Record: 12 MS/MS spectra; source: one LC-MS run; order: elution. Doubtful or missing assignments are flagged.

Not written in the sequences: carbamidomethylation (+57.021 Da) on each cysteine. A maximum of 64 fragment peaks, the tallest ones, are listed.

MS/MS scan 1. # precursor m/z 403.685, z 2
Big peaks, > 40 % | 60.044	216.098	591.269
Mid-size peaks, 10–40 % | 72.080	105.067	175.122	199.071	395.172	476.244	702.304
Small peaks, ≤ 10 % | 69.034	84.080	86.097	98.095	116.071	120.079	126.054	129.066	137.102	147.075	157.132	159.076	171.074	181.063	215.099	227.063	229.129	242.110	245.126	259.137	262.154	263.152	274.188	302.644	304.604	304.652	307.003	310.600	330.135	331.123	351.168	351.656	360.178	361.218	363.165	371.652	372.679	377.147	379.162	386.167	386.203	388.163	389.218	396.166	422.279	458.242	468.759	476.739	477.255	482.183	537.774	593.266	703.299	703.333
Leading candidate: SQDDVSR
Est. probability: 99%
Alternative assignments: none in contention
Mods: none; From protein: Collagen alpha-3(VI) chain (COL6A3, P12111); Protein's organism: Homo sapiens; Neutral mass: 805.355 Da; Order not shown by the fragments: S1-Q2
Peak annotations: {"60.04": "a1", "591.27": "y5", "216.10": "b2", "702.30": "y6-NH3", "395.17": "precursor-NH3²⁺", "72.08": "Imm-V", "199.07": "b2-NH3", "175.12": "y1", "476.24": "y4", "262.15": "y2", "361.22": "y3", "331.12": "b3", "351.17": "y6-H2O²⁺", "245.13": "y2-NH3", "458.24": "y4-H2O", "351.66": "y6-NH3²⁺"}

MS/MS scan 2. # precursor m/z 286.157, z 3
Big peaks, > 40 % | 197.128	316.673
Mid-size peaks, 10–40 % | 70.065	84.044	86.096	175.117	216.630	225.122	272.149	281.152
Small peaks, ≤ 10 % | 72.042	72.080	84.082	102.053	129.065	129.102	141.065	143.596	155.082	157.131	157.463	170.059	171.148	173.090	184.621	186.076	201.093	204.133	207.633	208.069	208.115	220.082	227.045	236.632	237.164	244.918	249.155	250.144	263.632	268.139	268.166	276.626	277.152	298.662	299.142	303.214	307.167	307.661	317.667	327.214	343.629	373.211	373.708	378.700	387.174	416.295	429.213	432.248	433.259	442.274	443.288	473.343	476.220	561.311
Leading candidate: [Gln->pyro-Glu]-QLAEKER
Est. probability: 85%
Alternative assignments: anything else (prob. 15%)
Mods: cyclisation to pyroglutamate on the N-terminus; From protein: Protein Hook homolog 1 (HOOK1, Q9UJC3); Protein's organism: Homo sapiens; Neutral mass: 855.449 Da; Order not shown by the fragments: none
Peak annotations: {"197.13": "a2", "316.67": "y5²⁺", "281.15": "y4²⁺", "272.15": "y4-H2O²⁺", "216.63": "y3²⁺", "84.04": "a1", "86.10": "Imm-L/I", "175.12": "y1", "225.12": "b2", "373.21": "y6²⁺", "268.17": "a3", "277.15": "b5²⁺", "208.12": "y3-NH3²⁺", "432.25": "y3", "307.66": "y5-H2O²⁺", "102.05": "Imm-E"}

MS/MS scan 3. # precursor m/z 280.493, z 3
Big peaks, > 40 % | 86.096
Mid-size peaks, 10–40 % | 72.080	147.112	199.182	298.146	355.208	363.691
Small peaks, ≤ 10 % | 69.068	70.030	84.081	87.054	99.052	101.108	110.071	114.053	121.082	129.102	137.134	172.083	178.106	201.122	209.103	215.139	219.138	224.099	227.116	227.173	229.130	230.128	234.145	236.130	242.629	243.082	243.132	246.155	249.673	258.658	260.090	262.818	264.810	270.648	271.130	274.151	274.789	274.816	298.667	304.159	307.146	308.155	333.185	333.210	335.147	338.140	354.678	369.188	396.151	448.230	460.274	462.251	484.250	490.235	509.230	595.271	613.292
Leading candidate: LLEEHAK
Est. probability: 98%
Alternative assignments: none in contention
Mods: none; From protein: B-cell receptor-associated protein 31 (BCAP31, P51572); Protein's organism: Homo sapiens; Neutral mass: 838.457 Da; Order not shown by the fragments: H5-A6
Peak annotations: {"86.10": "Imm-L/I", "363.69": "y6²⁺", "298.15": "y5-H2O²⁺", "199.18": "a2", "147.11": "y1", "355.21": "y3", "484.25": "y4", "201.12": "y2-NH3", "613.29": "y5", "84.08": "Imm-K-NH3", "307.15": "y5²⁺", "227.17": "b2", "129.10": "y1-H2O", "101.11": "Imm-K", "110.07": "Imm-H", "243.13": "int LE", "178.11": "y3²⁺", "242.63": "y4²⁺", "396.15": "int EEH", "215.14": "int LE-CO", "274.82": "precursor-NH3³⁺", "209.10": "int HA", "509.23": "int LEEH"}

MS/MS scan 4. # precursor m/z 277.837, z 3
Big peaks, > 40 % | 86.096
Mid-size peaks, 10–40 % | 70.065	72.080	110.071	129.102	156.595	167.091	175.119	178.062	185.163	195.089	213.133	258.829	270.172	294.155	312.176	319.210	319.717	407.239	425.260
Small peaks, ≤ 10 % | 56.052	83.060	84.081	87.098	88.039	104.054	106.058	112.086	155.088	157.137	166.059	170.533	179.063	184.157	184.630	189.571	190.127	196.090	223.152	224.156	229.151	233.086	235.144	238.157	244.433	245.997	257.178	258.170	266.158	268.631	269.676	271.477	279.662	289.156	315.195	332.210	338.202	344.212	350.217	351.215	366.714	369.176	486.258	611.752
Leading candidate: GHVLLHR
Est. probability: 98%
Alternative assignments: none in contention
Mods: none; From protein: N(G),N(G)-dimethylarginine dimethylaminohydrolase 1 (DDAH1, O94760); Protein's organism: Homo sapiens; Neutral mass: 830.489 Da; Order not shown by the fragments: none
Peak annotations: {"86.10": "Imm-L/I", "312.18": "y2", "258.83": "y6³⁺", "195.09": "b2", "110.07": "Imm-H", "175.12": "y1", "294.16": "b3", "72.08": "Imm-V", "213.13": "y3²⁺", "167.09": "a2", "319.21": "y5²⁺", "407.24": "b4", "425.26": "y3", "156.60": "y2²⁺", "266.16": "a3", "87.10": "Imm-L/I isotope", "350.22": "int HVL", "196.09": "b2 isotope", "269.68": "y4²⁺", "112.09": "Imm-R-NH3"}

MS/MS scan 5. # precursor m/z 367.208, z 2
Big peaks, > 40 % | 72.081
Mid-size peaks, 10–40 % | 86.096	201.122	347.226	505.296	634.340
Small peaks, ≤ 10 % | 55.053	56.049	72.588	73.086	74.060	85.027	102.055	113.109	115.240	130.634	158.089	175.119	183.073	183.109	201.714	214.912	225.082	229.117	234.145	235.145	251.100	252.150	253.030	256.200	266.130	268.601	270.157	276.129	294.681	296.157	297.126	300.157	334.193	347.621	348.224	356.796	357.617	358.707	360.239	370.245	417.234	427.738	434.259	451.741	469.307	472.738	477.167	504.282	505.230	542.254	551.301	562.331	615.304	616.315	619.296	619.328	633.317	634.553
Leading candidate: VEASISK
Est. probability: 98%
Alternative assignments: none in contention
Mods: none; Neutral mass: 732.401 Da; Order not shown by the fragments: S6-K7
Peak annotations: {"72.08": "Imm-V", "505.30": "y5", "201.12": "a2", "86.10": "Imm-L/I", "634.34": "y6", "347.23": "y3", "102.06": "Imm-E", "229.12": "b2", "234.15": "y2", "300.16": "b3", "434.26": "y4", "417.23": "y4-NH3"}

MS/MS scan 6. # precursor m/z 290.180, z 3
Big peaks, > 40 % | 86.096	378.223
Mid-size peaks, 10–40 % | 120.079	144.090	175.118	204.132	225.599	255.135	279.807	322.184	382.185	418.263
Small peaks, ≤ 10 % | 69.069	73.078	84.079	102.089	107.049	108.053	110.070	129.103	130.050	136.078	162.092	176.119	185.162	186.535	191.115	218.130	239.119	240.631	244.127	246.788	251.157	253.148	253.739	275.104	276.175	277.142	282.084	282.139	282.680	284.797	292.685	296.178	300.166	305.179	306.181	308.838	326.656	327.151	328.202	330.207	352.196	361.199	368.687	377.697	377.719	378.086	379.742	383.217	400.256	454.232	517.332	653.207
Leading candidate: LTHVLTGK
Est. probability: 95%
Alternative assignments: none in contention
Mods: none; From protein: Stromal cell-derived factor 2-like protein 1 (SDF2L1, Q9HCN8); Protein's organism: Homo sapiens; Neutral mass: 867.518 Da; Order not shown by the fragments: T2-H3, G7-K8
Peak annotations: {"86.10": "Imm-L/I", "378.22": "y7²⁺", "204.13": "y2", "144.09": "y3-H2O²⁺", "418.26": "y4", "129.10": "y1-H2O", "110.07": "Imm-H", "84.08": "Imm-K-NH3", "282.68": "b5²⁺", "352.20": "b3", "305.18": "y3", "400.26": "y4-H2O", "517.33": "y5"}

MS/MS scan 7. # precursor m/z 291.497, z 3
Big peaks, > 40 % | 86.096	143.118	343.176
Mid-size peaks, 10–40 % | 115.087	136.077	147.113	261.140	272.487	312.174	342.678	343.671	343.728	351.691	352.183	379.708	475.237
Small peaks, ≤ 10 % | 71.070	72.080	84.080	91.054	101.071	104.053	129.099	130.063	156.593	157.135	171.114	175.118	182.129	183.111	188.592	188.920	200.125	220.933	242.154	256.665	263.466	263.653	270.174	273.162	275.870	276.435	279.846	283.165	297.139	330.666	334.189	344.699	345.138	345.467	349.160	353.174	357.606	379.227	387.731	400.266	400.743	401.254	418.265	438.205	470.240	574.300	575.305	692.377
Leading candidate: GLQVYHR
Est. probability: 90%
Alternative assignments: none in contention
Mods: none; From protein: Low-density lipoprotein receptor-related protein 2 (LRP2, P98164); Protein's organism: Homo sapiens; Neutral mass: 871.469 Da; Order not shown by the fragments: none
Peak annotations: {"143.12": "a2", "86.10": "Imm-L/I", "343.18": "y5-NH3²⁺", "351.69": "y5²⁺", "475.24": "y3", "272.49": "y6³⁺", "312.17": "y2", "136.08": "Imm-Y", "72.08": "Imm-V", "175.12": "y1", "171.11": "b2", "101.07": "Imm-Q", "156.59": "y2²⁺", "574.30": "y4"}

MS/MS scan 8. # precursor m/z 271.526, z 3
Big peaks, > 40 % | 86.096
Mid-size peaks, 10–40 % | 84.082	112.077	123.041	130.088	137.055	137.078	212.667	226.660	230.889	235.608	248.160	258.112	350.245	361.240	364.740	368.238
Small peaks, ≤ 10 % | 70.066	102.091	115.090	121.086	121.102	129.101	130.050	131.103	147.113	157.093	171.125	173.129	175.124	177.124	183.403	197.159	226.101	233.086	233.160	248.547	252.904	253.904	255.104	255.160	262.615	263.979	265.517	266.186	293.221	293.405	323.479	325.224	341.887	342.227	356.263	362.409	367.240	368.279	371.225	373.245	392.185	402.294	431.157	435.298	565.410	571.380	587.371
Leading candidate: LKPILTK
Est. probability: 95%
Alternative assignments: none in contention
Mods: none; From protein: Neprilysin (MME, P08473); Protein's organism: Homo sapiens; Neutral mass: 811.556 Da; Order not shown by the fragments: P3-I4
Peak annotations: {"86.10": "Imm-L/I", "248.16": "y2", "84.08": "Imm-K-NH3", "350.25": "y6²⁺", "361.24": "y3", "130.09": "y1-NH3", "147.11": "y1", "70.07": "Imm-P", "129.10": "y1-H2O", "325.22": "b6-NH3²⁺", "435.30": "b4-NH3", "265.52": "precursor-H2O³⁺", "565.41": "b5", "571.38": "y5"}

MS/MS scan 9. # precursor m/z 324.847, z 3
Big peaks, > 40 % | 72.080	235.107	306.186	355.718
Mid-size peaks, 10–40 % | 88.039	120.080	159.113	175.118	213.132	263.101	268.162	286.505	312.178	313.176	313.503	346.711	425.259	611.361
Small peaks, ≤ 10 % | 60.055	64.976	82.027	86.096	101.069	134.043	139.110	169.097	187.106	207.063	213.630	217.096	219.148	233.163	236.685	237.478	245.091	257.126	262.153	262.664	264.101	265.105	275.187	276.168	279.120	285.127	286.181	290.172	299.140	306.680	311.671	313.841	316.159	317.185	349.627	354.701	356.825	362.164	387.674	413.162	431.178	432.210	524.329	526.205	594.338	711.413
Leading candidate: DFVSVLHR
Est. probability: 99%
Alternative assignments: none in contention
Mods: none; From protein: Cholesterol side-chain cleavage enzyme, mitochondrial (CYP11A1, P05108); Protein's organism: Homo sapiens; Neutral mass: 971.519 Da; Order not shown by the fragments: none
Peak annotations: {"72.08": "Imm-V", "235.11": "a2", "355.72": "y6²⁺", "306.19": "y5²⁺", "425.26": "y3", "263.10": "b2", "120.08": "Imm-F", "159.11": "int VS-CO", "611.36": "y5", "312.18": "y2", "213.13": "y3²⁺", "175.12": "y1", "88.04": "a1", "346.71": "y6-H2O²⁺", "286.51": "y7³⁺", "262.66": "y4²⁺", "524.33": "y4", "245.09": "b2-H2O", "187.11": "int VS", "86.10": "Imm-L/I", "594.34": "y5-NH3", "362.16": "b3", "169.10": "int VS-H2O"}

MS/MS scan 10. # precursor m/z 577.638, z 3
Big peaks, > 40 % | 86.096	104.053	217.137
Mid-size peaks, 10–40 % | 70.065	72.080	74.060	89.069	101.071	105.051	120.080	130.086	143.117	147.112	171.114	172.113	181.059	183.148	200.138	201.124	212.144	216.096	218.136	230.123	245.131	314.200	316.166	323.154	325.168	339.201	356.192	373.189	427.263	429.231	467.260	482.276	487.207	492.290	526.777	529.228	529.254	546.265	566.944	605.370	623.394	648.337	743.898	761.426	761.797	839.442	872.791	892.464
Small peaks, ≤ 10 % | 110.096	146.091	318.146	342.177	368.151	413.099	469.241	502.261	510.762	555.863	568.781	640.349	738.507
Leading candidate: MLPLQGAQMLQMLEK
Est. probability: 99%
Alternative assignments: none in contention
Mods: none; From protein: Glycine N-acyltransferase (GLYAT, Q6IB77); Protein's organism: Homo sapiens; Neutral mass: 1729.892 Da; Order not shown by the fragments: M1-L2, P3-G6, Q11-E14
Peak annotations: {"104.05": "Imm-M", "217.14": "a2", "86.10": "Imm-L/I", "101.07": "Imm-Q", "245.13": "b2", "892.46": "y7", "70.07": "Imm-P", "147.11": "y1", "648.34": "y5", "761.43": "y6", "839.44": "b8", "467.26": "int PLQGA", "339.20": "int PLQ", "74.06": "y1²⁺", "373.19": "int QML", "743.90": "y13²⁺", "130.09": "y1-NH3", "510.76": "y8²⁺", "640.35": "b6"}

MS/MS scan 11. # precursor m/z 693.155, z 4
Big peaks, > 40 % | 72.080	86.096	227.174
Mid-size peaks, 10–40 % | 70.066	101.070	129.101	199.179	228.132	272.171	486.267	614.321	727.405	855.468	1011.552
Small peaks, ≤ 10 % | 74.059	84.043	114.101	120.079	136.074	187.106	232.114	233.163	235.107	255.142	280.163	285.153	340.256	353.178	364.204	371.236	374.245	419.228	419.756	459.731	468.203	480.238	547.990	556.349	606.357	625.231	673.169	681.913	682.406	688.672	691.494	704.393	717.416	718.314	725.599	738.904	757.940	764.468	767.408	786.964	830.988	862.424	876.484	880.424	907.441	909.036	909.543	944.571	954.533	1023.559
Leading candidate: LLLFSPSVVHLGVPLSVGVQLQDVPR
Est. probability: 90%
Alternative assignments: none in contention
Mods: none; Neutral mass: 2768.591 Da; Order not shown by the fragments: F4-V13, P14-L15, S16-V17, P25-R26
Peak annotations: {"86.10": "Imm-L/I", "72.08": "Imm-V", "227.17": "b2", "199.18": "a2", "272.17": "y2", "855.47": "y7", "614.32": "y5", "70.07": "Imm-P", "727.41": "y6", "1011.55": "y9", "101.07": "Imm-Q", "228.13": "int VQ", "486.27": "y4", "235.11": "int FS", "187.11": "int SV", "285.15": "int GVQ", "374.25": "int LLF", "704.39": "y13²⁺", "120.08": "Imm-F", "556.35": "b5-H2O", "255.14": "y2-NH3", "364.20": "y6²⁺", "84.04": "Imm-Q-NH3", "681.91": "b13²⁺", "419.23": "y7-H2O²⁺", "340.26": "b3", "786.96": "b15²⁺", "371.24": "y3", "954.53": "y8"}

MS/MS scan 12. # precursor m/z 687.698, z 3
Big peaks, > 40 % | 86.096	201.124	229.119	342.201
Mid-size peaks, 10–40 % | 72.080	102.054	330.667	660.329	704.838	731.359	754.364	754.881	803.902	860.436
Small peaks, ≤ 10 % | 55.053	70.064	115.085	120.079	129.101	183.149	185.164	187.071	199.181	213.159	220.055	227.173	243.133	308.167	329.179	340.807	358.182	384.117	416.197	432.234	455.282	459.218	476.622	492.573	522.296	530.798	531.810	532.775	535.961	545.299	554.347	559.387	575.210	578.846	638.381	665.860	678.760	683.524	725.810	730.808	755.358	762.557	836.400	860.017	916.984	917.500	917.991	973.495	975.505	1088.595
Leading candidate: DLLLEKNLSFLDEDQLR
Est. probability: 70%
Alternative assignments: anything else (prob. 30%)
Neutral mass: 2060.072 Da
Peak annotations: {"86.10": "Imm-L/I", "201.12": "a2", "342.20": "b3", "229.12": "b2", "660.33": "y5", "803.90": "y13²⁺", "330.67": "y5²⁺", "860.44": "y14²⁺", "102.05": "Imm-E", "455.28": "b4", "916.98": "y15²⁺", "199.18": "int LL-CO", "120.08": "Imm-F", "227.17": "int LL", "243.13": "int LE"}

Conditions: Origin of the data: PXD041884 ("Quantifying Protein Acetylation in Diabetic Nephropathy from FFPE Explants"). Sample species: Homo sapiens. Experimental condition: material: kidney explant tissue (formalin-fixed paraffin-embedded); clinical group: diabetic kidney disease. The sample was digested using trypsin. MS2 spectra: CID, acquired on 6550 iFunnel Q-TOF LC/MS.